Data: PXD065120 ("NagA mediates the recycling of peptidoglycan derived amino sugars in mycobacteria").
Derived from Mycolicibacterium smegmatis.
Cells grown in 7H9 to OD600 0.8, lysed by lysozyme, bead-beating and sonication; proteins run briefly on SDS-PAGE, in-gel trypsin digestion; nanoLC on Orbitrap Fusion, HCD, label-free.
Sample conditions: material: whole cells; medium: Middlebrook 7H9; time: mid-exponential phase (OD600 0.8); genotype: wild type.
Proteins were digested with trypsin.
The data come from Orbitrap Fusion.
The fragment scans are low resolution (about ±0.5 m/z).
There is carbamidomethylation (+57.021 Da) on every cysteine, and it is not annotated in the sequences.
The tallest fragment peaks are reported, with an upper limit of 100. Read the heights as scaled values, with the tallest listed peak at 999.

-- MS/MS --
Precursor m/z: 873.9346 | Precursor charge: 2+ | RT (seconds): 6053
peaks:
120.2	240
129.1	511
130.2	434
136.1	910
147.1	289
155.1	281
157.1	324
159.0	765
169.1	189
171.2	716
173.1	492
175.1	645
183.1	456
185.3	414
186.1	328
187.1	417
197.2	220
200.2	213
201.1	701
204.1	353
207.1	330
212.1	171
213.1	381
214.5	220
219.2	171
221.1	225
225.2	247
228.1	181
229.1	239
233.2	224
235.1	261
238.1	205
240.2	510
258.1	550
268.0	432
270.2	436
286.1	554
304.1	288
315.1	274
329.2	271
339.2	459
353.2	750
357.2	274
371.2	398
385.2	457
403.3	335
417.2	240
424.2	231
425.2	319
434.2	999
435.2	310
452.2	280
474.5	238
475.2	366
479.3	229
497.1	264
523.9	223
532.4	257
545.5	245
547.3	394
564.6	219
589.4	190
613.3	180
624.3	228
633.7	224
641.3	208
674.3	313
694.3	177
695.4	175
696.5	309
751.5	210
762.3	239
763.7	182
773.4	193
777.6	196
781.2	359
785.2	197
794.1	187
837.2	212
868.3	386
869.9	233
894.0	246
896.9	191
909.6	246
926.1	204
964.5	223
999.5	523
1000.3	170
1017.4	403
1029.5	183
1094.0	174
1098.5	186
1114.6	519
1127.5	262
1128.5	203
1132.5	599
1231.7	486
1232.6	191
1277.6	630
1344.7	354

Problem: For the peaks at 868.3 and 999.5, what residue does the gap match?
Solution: The distance between the peaks is 131.2, which fits the residue mass of methionine (M), 131.0.

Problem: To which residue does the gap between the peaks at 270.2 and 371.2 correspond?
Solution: Gap 101.0: threonine (T), residue mass 101.0.

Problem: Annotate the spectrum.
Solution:
434.2,y4
136.1,Imm-Y
353.2,b4-H2O
171.2,b2
1277.6,y11
999.5,y9
1114.6,y10
129.1,y1-H2O
270.2,b3
371.2,b4
547.3,y5
868.3,y8
204.1,y2
435.2,y4 13C
147.1,y1
120.2,Imm-F
417.2,y4-NH3
694.3,y6

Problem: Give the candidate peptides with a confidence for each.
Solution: IGVTVYDMSSFITEGK - confident

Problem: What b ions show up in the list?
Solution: b2, b3 and b4.

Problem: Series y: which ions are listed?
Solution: y1, y2, y4, y5, y6, y8, y9, y10 and y11.

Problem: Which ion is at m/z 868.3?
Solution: m/z: 868.3 | Ion: y8 | Description: the last 8 residues (SSFITEGK), charge 1+